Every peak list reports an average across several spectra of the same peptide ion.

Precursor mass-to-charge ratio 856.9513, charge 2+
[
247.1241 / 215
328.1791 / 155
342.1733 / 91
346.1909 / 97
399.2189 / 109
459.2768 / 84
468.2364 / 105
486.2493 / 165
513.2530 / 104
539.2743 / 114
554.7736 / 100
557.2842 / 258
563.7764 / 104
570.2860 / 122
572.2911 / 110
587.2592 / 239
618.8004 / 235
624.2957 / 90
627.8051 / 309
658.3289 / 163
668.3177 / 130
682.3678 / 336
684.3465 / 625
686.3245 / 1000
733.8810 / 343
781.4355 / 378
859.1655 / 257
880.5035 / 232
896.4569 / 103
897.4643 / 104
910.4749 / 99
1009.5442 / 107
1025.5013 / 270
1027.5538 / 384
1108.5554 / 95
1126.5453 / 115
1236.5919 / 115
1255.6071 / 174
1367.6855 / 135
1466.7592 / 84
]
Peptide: LVDASAEPLETQIVVE
Probability correct: 99%
Competing matches: n/a
Elemental formula: C75H125N17O28
Matched intensity: 54%
Order not shown by the fragments: L1-D3, P8-L9, V15-E16
Annotated peaks: 247.1241 [y2+], 328.1791 [b3+], 346.1909 [y3+], 399.2189 [b4+], 459.2768 [y4+], 468.2364 [b5-H2O+], 486.2493 [b5+], 539.2743 [b6-H2O+], 557.2842 [b6+], 658.3289 [a7+], 668.3177 [b7-H2O+], 682.3678 [internal PLETQI], 686.3245 [b7+], 896.4569 [b9+], 897.4643 [b9+ 13C], 1009.5442 [y9-H2O+], 1025.5013 [b10+], 1027.5538 [y9+], 1126.5453 [b11+], 1236.5919 [b12-H2O+], 1367.6855 [b13+], 1466.7592 [b14+]

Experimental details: The sample is from Zea mays. The technique used to fragment the peptides was CID.